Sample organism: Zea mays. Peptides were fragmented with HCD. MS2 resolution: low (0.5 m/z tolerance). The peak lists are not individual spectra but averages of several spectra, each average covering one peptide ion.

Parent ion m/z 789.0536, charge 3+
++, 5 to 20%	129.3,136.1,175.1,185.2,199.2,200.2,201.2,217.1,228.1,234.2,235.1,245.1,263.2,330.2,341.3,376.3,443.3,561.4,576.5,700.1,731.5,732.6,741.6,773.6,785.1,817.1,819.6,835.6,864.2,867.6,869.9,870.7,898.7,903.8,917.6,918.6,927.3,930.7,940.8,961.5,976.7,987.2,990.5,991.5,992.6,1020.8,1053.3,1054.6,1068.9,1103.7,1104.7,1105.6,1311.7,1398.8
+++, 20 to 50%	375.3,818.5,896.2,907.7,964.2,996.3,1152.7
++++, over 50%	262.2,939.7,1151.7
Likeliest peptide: FNIISGTSM[+15.9949]SC[+57.0215]PHVSGIAAMLR, probability 99%
Intensity explained: 61%
Bonds covered: 14 of 21
Peak identities:
m/z 175.1: y1
m/z 234.2: a2
m/z 245.1: b2-17
m/z 262.2: b2
m/z 375.3: b3
m/z 376.3: b3 13C
m/z 561.4: y5
m/z 576.5: y11(2+)
m/z 700.1: y13(2+)
m/z 731.5: y7
m/z 732.6: y7 13C
m/z 773.6: y14(2+)
m/z 817.1: y15(2+)
m/z 818.5: y8
m/z 819.6: y8 13C
m/z 867.6: y16(2+)
m/z 896.2: y17(2+)
m/z 917.6: y9
m/z 918.6: y9 13C
m/z 930.7: y18-18(2+)
m/z 939.7: y18(2+)
m/z 987.2: y19-18(2+)
m/z 996.3: y19(2+)
m/z 1151.7: y11
m/z 1152.7: y11 13C
m/z 1398.8: y13